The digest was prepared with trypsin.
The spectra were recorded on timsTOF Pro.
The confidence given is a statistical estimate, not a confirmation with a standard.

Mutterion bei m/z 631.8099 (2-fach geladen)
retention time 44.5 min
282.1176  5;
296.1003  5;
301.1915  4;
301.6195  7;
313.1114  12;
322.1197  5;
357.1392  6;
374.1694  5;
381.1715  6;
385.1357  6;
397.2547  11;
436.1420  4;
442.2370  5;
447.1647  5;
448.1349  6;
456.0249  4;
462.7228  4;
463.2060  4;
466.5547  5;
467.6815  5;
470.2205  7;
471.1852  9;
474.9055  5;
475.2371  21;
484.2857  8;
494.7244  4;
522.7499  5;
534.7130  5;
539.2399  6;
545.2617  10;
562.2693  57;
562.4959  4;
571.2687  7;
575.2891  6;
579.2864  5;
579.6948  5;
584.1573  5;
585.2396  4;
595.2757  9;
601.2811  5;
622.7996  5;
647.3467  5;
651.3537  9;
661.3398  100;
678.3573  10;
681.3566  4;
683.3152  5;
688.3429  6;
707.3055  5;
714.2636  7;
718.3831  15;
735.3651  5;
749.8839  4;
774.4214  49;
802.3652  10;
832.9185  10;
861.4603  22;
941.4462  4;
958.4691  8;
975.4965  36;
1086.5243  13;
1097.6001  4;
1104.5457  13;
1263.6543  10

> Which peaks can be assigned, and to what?
475.2371 y4
562.2693 y5 +S
661.3398 y6 +V
774.4214 y7 +L
861.4603 y8 +S
975.4965 y9 +N
1104.5457 y10 +E
958.4691 y9-NH3
1086.5243 y10-H2O
579.2864 y11-H2O++
385.1357 b4-NH3
471.1852 b5-H2O
622.7996 p-H2O++

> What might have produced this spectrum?
SAENSLVSGWGR
Estimated probability: 0.99

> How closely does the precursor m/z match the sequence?
m/z (calc) = 631.8098; error = +0.1 ppm.